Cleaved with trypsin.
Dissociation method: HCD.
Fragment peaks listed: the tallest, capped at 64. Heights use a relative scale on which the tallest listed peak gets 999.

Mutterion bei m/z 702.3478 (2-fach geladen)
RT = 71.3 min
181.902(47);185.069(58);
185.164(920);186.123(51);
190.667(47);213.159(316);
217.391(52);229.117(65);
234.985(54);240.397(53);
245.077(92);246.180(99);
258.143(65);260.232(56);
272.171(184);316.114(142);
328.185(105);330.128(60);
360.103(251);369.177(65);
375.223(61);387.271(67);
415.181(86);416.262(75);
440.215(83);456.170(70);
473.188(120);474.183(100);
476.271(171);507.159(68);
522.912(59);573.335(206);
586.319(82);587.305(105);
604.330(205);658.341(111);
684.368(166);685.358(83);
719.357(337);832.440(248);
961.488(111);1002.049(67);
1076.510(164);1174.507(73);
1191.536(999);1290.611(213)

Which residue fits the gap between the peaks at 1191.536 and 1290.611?
The match is valine (V): gap 99.075, residue mass 99.068.

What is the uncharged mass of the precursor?
By the relation M = (m/z − 1.00728) × 2, M is 1402.681 Da.

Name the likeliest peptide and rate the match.
IVDDEIDQTEVK
Chance of being right: 0.99
Other contenders: none close

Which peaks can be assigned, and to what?
* 246.18 = y2 +VK
* 375.22 = y3 +E
* 476.27 = y4 +T
* 604.33 = y5 +Q
* 719.36 = y6 +D
* 832.44 = y7 +I
* 961.49 = y8 +E
* 1076.51 = y9 +D
* 1191.54 = y10 +D
* 1290.61 = y11 +V
* 213.16 = b2 +IV
* 328.19 = b3 +D
* 586.32 = y5-H2O
* 587.31 = y5-NH3
* 1174.51 = y10-NH3
* 185.16 = a2
* 229.12 = int(ID)
* 245.08 = int(DE)
* 330.13 = int(VDD)
* 360.10 = int(DDE)
* 473.19 = int(DDEI)
* 474.18 = int(DQTE)

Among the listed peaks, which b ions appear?
b2 and b3.

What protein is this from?
Phosphate-specific transport system accessory protein PhoU (phoU, Q8KDZ4), residues 48 to 59.

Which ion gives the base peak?
The peak at m/z 1191.536 is the ion y10, which here means the last 10 residues (DDEIDQTEVK), charge 1+.